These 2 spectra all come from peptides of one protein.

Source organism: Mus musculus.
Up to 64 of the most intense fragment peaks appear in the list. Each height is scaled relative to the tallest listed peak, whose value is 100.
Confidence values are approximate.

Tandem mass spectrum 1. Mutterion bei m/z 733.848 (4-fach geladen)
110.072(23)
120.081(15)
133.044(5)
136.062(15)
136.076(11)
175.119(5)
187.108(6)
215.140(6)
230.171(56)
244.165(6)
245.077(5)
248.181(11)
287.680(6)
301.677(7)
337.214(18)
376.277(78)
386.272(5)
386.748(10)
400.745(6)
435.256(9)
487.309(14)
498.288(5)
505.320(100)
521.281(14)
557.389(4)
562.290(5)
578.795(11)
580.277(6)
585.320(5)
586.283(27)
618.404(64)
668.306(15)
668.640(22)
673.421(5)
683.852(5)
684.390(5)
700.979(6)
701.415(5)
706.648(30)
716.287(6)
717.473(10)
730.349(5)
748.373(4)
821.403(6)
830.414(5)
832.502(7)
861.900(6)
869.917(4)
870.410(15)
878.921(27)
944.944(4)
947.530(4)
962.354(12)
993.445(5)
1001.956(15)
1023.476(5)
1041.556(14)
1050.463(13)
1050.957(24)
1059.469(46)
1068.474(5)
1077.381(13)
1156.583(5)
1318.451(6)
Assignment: (+229.16)-RESVVS(+79.97)GDDRAEEDMDDVLEK(+229.16)
Match probability: 0.99
Not ruled out: none
Peak identities: 187.108 is int SV | 230.171 is whole tag | 245.077 is int ED | 301.677 is b3^2 | 376.277 is y1 | 386.272 is b1 | 400.745 is b5^2 | 435.256 is b6-98^2 | 487.309 is y2-18 | 498.288 is b2-17 | 505.320 is y2 | 521.281 is b8-98^2 | 578.795 is b9-98^2 | 585.320 is b3-17 | 618.404 is y3 | 673.421 is a4 | 684.390 is b4-17 | 701.415 is b4 | 717.473 is y4 | 821.403 is b13-98^2 | 832.502 is y5 | 878.921 is b14-98^2 | 947.530 is y6 | 1001.956 is b16-98^2 | 1041.556 is b8-98 | 1050.957 is b16^2 | 1059.469 is b17-98^2 | 1156.583 is b9-98

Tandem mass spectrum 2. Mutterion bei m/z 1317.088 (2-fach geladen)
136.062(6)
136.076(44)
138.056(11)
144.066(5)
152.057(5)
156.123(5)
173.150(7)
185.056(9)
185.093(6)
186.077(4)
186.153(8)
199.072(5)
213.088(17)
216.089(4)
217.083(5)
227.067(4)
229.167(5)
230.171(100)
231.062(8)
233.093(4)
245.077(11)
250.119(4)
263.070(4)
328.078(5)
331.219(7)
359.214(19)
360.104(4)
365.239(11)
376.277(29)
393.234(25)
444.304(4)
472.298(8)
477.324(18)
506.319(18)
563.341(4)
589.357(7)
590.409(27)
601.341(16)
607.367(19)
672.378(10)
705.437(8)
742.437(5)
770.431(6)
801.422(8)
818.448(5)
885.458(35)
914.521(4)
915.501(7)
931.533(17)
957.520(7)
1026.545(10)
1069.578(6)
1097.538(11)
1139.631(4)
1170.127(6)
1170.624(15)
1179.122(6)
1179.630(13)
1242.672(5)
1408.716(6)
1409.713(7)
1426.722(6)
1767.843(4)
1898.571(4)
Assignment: (+229.16)-ELEAERS(+79.97)LMS(+79.97)S(+79.97)PEDLTK(+229.16)
Match probability: 0.99
Not ruled out: none
Peak identities: 230.171 is whole tag | 331.219 is a1 | 359.214 is b1 | 376.277 is y1 | 444.304 is a2 | 472.298 is b2 | 477.324 is y2 | 590.409 is y3 | 601.341 is b3 | 672.378 is b4 | 705.437 is y4 | 801.422 is b5 | 931.533 is y6 | 957.520 is b6 | 1026.545 is b7-98 | 1139.631 is b8-98

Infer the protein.
Microtubule-associated protein 1B (Map1b, P14873).